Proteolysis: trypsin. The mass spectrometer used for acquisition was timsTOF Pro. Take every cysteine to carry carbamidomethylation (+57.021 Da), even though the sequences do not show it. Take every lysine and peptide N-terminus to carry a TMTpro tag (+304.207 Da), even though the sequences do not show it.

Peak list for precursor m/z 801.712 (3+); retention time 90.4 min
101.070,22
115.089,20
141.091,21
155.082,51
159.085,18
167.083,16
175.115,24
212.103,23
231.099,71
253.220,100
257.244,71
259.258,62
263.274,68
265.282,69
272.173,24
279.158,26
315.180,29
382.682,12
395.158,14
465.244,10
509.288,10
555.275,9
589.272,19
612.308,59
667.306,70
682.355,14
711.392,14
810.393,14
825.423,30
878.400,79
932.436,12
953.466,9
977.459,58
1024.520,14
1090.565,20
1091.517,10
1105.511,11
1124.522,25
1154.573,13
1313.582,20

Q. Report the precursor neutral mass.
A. (m/z − 1.00728) × 3 = 2402.114 Da.

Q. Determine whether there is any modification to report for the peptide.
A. No, none.

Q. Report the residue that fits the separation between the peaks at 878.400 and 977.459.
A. The residue mass of valine (V) is 99.068, which matches the gap of 99.059.

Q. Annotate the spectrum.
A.
* 878.40 = b5
* 667.31 = b3
* 612.31 = y6
* 977.46 = b6
* 825.42 = y8
* 272.17 = y2
* 212.10 = internal GPG
* 101.07 = Q immonium
* 1090.57 = b7
* 1313.58 = y12
* 711.39 = y7
* 1024.52 = y10
* 465.24 = b1
* 953.47 = y9

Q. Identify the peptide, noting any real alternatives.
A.
1) CSDPNVICEAQNVGPGEPR (99%)

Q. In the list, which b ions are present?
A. b1, b3, b5, b6 and b7.

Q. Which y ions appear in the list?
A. y2, y6, y7, y8, y9, y10 and y12.